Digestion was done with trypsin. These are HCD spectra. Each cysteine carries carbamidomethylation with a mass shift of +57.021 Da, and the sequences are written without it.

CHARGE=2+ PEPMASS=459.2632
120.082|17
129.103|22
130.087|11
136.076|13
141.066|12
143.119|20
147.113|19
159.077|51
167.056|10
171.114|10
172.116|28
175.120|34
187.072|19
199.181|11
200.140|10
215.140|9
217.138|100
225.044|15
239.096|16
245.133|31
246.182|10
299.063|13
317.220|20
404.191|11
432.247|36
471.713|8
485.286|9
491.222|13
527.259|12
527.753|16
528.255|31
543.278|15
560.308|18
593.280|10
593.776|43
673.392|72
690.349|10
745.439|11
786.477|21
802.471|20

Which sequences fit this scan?
MLLQN(+0.98)AVK - very strong

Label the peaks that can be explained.
129.103 = y1-H2O; 130.087 = y1-NH3; 143.119 = int(AV-CO); 147.113 = y1; 159.077 = int(N(+0.98)A-CO); 171.114 = int(AV); 187.072 = int(N(+0.98)A); 217.138 = a2; 245.133 = b2; 246.182 = y2; 317.220 = y3; 432.247 = y4; 543.278 = y5-NH3; 560.308 = y5; 673.392 = y6; 786.477 = y7

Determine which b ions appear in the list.
b2.

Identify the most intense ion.
The ion at m/z 217.138 is a2, corresponding to the first 2 residues (ML), charge 1+, minus CO.